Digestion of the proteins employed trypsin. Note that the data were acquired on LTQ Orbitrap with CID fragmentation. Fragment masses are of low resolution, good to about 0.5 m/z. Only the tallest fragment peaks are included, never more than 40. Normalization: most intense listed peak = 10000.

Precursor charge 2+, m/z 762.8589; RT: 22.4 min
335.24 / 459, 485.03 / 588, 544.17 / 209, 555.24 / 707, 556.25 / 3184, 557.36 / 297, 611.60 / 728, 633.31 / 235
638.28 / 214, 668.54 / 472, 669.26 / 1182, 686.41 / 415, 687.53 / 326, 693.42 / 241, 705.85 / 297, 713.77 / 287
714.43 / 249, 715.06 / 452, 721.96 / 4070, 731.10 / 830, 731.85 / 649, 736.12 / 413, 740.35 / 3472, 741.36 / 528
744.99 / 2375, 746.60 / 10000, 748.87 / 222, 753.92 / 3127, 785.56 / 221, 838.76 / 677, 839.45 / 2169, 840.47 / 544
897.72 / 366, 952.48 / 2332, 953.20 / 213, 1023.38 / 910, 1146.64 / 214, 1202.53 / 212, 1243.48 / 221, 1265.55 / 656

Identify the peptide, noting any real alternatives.
* QMNQALVEM(ox)ESTK (prob. 99%)

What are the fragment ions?
335.24 = y_3 | 740.35 = y_6 | 839.45 = y_7 | 952.48 = y_8 | 1023.38 = y_9 | 1265.55 = y_11 | 633.31 = y_11(2+) | 686.41 = b_6 | 785.56 = b_7 | 555.24 = b_5-18 | 556.25 = b_5-17 | 669.26 = b_6-17 | 753.92 = prec-18(2+) | 557.36 = b_5-17 iso1 | 741.36 = y_6 iso1 | 840.47 = y_7 iso1

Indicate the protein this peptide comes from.
RNA-binding protein, putative (Tb09.211.0560, Q38EA2), residues 116 to 128.